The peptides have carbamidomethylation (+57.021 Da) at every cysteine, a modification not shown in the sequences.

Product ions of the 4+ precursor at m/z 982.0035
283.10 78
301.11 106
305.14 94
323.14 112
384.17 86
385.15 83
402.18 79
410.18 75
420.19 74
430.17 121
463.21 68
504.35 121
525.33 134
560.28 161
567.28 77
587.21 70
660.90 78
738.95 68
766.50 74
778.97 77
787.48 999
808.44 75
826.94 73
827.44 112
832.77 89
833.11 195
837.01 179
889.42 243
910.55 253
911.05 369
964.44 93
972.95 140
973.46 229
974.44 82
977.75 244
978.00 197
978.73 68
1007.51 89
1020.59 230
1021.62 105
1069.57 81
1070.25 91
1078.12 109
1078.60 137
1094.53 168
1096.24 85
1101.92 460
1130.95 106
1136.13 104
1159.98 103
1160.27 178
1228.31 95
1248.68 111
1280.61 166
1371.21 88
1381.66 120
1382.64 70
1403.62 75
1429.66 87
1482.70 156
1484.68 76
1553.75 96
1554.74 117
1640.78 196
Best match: ENGFSSPPQIKDEPEDDGYFVPPKEDIKPLKRPR, probability 90%
Modified residues: none; Calculated monoisotopic mass: 3923.9694 Da; Bond coverage: 13 of 33; Source protein: DNA topoisomerase 1 (TOP1, P11387); Residues: 107-140; Precursor neutral mass: 3923.985 Da
Marked peaks: y6 at 766.50, y8++ at 504.35, y12++ at 738.95, y13++ at 787.48, y13+++ at 525.33, y14++ at 837.01, y15++ at 910.55, y17++ at 1020.59, y18++ at 1078.12, y21++ at 1248.68, y21+++ at 832.77, y27+++ at 1069.57, y28+++ at 1101.92, y29+++ at 1130.95, b3 at 301.11, b13 at 1429.66, y13-NH3++ at 778.97, b3-H2O at 283.10, b4-H2O at 430.17, prec-NH3++++ at 977.75, internal PPKED at 567.28, y21+++ iso1 at 833.11, y15++ iso1 at 911.05, prec-NH3++++ iso1 at 978.00

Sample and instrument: Sample organism: Homo sapiens. Sample conditions: treatment: SP1 motif DNA; method: label-free; reduction/alkylation: TCEP and MMTS. Digestion of the proteins employed trypsin. The method of fragmentation was HCD.